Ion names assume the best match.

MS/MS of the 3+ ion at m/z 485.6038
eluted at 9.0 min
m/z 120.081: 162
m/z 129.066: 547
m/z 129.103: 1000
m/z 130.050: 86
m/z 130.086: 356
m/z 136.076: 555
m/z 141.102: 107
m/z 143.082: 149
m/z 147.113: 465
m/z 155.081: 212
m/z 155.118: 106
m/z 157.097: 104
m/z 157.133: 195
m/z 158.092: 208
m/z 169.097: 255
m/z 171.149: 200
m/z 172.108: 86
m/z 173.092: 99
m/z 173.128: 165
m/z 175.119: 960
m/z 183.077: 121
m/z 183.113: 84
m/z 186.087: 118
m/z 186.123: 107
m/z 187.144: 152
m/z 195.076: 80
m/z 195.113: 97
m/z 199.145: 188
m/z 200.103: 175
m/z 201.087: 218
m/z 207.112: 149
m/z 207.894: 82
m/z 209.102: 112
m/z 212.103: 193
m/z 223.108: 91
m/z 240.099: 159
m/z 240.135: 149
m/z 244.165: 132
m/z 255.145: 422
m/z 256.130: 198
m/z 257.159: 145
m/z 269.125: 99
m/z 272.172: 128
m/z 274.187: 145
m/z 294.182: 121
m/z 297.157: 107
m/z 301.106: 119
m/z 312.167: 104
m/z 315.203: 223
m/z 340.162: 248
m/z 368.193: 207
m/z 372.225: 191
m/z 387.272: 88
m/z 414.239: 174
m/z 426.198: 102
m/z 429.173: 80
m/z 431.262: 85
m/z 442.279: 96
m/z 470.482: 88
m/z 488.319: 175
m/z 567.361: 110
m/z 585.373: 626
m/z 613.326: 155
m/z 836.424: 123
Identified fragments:
- y1 +R, 175.119
- y2 +V, 274.187
- y3 +L, 387.272
- y4 +T, 488.319
- y5 +P, 585.373
- b2 +KG, 186.123
- b4 +EV, 414.239
- b6 +QA, 613.326
- y1-NH3, 158.092
- y2-NH3, 257.159
- y5-H2O, 567.361
- b2-NH3, 169.097
- b3-H2O, 297.157
- int AEQP, 426.198
Proposed peptide: KGEVQAEQPTLVR
Estimated probability: 0.99
Chemical formula: C62H107N19O21 | Intensity explained: 26% | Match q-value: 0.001 | Protein: 3,4-dihydroxy-2-butanone 4-phosphate synthase (ribBA, A0AAP4N0X4) | Measured neutral mass: 1453.790 Da | Residues the ladder does not order: K1-G2, E3-V4, Q5-A6, E7-Q8

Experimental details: Species listed for the study: Aeromonas bestiarum and Aeromonas rivuli. Conditions of this sample: strain: DSM 13956; material: culture supernatant (secretome); medium: M9 minimal medium with amorphous chitin 0.5 g/L. Digestion of the proteins employed trypsin. Peptides were fragmented with HCD and the spectra were recorded on Q Exactive HF.